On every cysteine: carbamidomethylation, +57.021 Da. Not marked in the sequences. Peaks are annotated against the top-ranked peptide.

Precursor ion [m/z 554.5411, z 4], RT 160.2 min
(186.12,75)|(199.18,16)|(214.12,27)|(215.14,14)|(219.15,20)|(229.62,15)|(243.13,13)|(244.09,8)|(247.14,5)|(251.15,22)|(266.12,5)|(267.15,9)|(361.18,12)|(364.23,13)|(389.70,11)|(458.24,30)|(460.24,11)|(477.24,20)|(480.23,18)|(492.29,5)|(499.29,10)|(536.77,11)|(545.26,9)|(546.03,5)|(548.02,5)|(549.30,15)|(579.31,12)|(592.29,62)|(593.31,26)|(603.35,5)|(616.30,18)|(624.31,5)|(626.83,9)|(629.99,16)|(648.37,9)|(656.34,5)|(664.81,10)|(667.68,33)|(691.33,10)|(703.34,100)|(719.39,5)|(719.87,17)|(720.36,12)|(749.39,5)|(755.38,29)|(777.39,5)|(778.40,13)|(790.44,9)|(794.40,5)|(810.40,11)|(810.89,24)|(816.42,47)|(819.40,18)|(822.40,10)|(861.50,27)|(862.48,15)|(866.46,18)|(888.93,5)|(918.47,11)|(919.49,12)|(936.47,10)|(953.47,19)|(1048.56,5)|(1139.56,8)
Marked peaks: 361.18 y3; 458.24 y4; 229.62 y4^2; 545.26 y5; 616.30 y6; 703.34 y7; 816.42 y8; 953.47 y9; 477.24 y9^2; 1139.56 y10; 626.83 y11^2; 719.87 y13^2; 755.38 y14^2; 819.40 y15^2; 592.29 y16^3; 629.99 y17^3; 667.68 y18^3; 214.12 b2; 810.40 y15-H2O^2; 810.89 y15-NH3^2; 918.47 b17-H2O^2; 186.12 a2; 215.14 int EI-CO; 243.13 int EI; 251.15 int LH; 266.12 int HQ; 364.23 int LLH; 492.29 int LLHQ
Likeliest peptide: NVLLHQAGEIWHISASPADR via the M+1 peak [85%] / NVLLHQ[+0.9840]AGEIWHISASPADR [5%]
Modified residues: none; Calculated mass: 2213.1341 Da; Matched intensity: 64%; Bonds covered: 15 of 19; Precursor neutral mass: 2214.135 Da (M+1 peak); Residues the ladder does not order: N1-V2, G8-E9, A18-R20

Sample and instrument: Sample species: Homo sapiens. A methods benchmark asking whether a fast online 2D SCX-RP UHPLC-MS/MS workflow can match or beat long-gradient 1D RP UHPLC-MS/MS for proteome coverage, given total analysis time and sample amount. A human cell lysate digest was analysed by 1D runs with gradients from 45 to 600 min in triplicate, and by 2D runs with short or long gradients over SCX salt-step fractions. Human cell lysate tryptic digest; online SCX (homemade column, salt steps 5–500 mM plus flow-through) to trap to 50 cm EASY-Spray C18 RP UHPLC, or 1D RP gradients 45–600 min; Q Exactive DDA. Digested with trypsin. Ions fragmented via HCD.